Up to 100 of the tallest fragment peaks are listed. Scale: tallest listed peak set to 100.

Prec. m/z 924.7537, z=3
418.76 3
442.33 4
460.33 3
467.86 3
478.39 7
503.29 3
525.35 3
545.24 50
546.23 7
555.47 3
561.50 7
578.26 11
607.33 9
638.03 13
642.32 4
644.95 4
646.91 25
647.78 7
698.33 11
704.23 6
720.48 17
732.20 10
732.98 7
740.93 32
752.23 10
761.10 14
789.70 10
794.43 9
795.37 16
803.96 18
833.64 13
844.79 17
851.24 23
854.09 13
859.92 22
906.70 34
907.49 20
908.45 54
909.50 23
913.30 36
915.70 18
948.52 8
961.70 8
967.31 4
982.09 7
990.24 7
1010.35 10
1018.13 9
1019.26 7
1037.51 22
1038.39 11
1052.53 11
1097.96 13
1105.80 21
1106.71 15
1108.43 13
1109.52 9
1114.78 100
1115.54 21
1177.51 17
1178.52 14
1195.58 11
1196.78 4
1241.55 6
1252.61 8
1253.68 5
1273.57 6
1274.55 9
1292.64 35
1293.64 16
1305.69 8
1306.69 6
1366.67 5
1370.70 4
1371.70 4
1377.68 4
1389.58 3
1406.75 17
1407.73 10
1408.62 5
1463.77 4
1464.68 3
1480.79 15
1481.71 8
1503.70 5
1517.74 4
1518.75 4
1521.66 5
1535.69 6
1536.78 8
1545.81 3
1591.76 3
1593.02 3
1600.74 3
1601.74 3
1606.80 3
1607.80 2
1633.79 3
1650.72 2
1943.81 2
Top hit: SRWDPPPSESINNPSAEGGTDSGTGTR
Posterior probability: 0.99
Mods: none
Calculated mass: 2771.2383 Da
Error: +0.4 ppm
Share of listed intensity explained: 54%
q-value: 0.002
Neutral mass: 2771.239 Da
Peaks accounted for: 418.76 = b7^2 | 545.24 = b4 | 546.23 = b4 isotope | 578.26 = y6 | 638.03 = y14-H2O^2 | 642.32 = b5 | 646.91 = y14^2 | 740.93 = b13^2 | 761.10 = y16^2 | 789.70 = b14^2 | 794.43 = y8 | 851.24 = y9 | 908.45 = y10 | 909.50 = y10 isotope | 961.70 = b18^2 | 990.24 = b19^2 | 1037.51 = y11 | 1038.39 = y11 isotope | 1052.53 = b9 | 1097.96 = b21^2 | 1108.43 = y12 | 1109.52 = y12 isotope | 1114.78 = y23^2 | 1177.51 = y13-H2O | 1178.52 = y13-H2O isotope | 1195.58 = y13 | 1252.61 = b11 | 1253.68 = b11 isotope | 1292.64 = y14 | 1293.64 = y14 isotope | 1366.67 = b12 | 1406.75 = y15 | 1407.73 = y15 isotope | 1480.79 = b13 | 1481.71 = b13 isotope | 1503.70 = y16-NH3 | 1633.79 = y17

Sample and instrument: The analysed material came from Arabidopsis thaliana. The digestion used trypsin. Note that the instrument was LTQ Orbitrap Velos. MS2 resolution: low (0.5 m/z tolerance).